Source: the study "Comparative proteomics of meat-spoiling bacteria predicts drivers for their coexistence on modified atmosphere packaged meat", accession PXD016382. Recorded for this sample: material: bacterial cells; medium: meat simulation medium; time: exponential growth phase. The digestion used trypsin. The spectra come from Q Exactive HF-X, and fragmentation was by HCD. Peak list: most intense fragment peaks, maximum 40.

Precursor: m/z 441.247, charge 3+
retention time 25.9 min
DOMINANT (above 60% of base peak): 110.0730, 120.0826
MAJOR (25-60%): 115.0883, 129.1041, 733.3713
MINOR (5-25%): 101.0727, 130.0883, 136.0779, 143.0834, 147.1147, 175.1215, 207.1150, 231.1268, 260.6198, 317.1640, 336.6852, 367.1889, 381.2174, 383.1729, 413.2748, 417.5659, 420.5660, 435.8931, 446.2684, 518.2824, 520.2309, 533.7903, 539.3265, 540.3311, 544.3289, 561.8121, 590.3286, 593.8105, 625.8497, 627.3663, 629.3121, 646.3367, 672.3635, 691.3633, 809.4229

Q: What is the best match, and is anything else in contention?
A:
1. AAIEKHPELGEK - 99%

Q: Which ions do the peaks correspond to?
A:
* 110.0730 = immonium H
* 115.0883 = a2
* 129.1041 = y1-H2O
* 130.0883 = y1-NH3
* 143.0834 = b2
* 147.1147 = y1
* 336.6852 = y6^2
* 417.5659 = y11^3
* 446.2684 = y4
* 533.7903 = y9^2
* 590.3286 = y10^2
* 625.8497 = y11^2
* 672.3635 = y6
* 809.4229 = y7